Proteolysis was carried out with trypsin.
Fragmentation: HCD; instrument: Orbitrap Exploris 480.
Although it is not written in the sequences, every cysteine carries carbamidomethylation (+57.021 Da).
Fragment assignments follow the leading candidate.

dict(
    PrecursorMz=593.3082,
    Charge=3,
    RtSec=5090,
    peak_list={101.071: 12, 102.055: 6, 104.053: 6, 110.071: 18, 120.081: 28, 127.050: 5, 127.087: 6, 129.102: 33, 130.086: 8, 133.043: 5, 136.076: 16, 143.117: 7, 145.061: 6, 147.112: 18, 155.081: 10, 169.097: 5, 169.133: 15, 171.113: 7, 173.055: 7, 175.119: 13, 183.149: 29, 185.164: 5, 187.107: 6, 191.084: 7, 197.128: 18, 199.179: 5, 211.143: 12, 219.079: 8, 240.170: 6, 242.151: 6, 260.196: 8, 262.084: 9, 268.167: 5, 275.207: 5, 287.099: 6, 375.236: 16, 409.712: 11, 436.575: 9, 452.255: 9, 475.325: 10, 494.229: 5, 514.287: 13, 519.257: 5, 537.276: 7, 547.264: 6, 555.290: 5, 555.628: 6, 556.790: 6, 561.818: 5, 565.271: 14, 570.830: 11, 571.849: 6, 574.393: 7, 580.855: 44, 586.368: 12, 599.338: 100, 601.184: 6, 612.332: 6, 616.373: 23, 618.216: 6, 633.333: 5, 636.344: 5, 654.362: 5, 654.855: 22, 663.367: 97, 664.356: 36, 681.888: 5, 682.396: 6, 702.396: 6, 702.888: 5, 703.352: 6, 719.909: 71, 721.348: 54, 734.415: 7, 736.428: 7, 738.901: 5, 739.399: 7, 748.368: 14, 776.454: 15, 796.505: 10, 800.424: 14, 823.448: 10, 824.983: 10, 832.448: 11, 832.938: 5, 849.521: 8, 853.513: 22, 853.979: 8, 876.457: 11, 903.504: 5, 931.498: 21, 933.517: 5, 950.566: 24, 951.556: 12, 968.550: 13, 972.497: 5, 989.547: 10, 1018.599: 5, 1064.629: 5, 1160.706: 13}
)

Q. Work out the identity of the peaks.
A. 147.112 y1, 275.207 y2, 475.325 y4, 574.393 y5, 849.521 y7, 950.566 y8, 1160.706 y10, 580.855 y10(2+), 616.373 y11(2+), 681.888 y12(2+), 832.448 y15(2+), 287.099 b3, 618.216 b6, 129.102 y1-18, 130.086 y1-17, 571.849 y10-18(2+), 601.184 b6-17, 101.071 imm Q, 102.055 imm E, 104.053 imm M, 120.081 imm F, 682.396 y12(2+) 13C

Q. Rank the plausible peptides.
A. NGDEMAPITQFVSIKK (very high, 99%)
Probably co-isolated: LGHADAVGPILQGIARPVNDLSR (4+, m/z 593.08): 171.113 b2, 175.119 y1, 375.236 y3, 565.271 b6, 800.424 y7, 931.498 b10